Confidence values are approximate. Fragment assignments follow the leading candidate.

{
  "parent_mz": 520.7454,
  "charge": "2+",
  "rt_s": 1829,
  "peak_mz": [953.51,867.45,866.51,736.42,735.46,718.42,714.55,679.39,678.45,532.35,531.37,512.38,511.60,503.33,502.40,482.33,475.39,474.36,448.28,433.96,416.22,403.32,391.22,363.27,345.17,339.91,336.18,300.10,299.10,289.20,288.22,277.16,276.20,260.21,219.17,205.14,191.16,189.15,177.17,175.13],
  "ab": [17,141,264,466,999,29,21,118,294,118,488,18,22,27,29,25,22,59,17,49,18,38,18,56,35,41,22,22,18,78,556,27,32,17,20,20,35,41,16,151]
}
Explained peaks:
ion	m/z
y3	403.32
y4	474.36
y5	531.37
y6	678.45
y6++	339.91
y7	735.46
y8	866.51
y8++	433.96
b4	363.27
y7-NH3	718.42
b4-H2O	345.17
a5	482.33
b2 or y1	175.13
y2 or b3-H2O	288.22
y4 M+1	475.39
y5 M+1	532.35
y6 M+1	679.39
y7 M+1	736.42
y8 M+1	867.45
Proposed sequence: SSMGFGADIR - almost certain, 99%
PTMs: none | Monoisotopic mass: 1039.4757 Da | Mass error: +0.5 ppm | Bonds covered: 6 of 9 | Observed mass: 1039.476 Da | Stretches of unproven order: D8-R10

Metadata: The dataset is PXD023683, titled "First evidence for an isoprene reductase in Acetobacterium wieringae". The sample: organism: enrichment culture (Acetobacterium wieringae and Comamonas sp.); material: cells; medium: H2/bicarbonate minimal medium; treatment: no isoprene; time: 10 days. enzyme=trypsin. MS/MS on Orbitrap Fusion Lumos, fragmentation by HCD. The fragment scans are low resolution (about ±0.5 m/z).